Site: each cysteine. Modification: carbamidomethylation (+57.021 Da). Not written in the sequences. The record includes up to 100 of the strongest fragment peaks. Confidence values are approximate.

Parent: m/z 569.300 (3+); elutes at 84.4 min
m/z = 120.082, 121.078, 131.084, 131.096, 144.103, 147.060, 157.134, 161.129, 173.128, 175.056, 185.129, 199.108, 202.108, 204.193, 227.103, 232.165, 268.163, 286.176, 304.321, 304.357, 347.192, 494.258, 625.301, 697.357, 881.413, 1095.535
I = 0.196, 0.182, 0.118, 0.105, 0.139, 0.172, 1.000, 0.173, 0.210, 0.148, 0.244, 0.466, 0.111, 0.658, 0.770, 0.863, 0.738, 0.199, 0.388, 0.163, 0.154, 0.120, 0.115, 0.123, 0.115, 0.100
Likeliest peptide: unidentified
Precursor neutral mass: 1704.878 Da

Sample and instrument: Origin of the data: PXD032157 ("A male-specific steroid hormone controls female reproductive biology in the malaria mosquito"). Sample species: Anopheles gambiae str. PEST. Conditions of this sample: material: female atrium (lower reproductive tract); treatment: mated to unlabelled male; time: 24 hours post-mating; extract: pellet (insoluble fraction). Digestion was done with trypsin. Instrument: Q Exactive HF (fragmentation by HCD).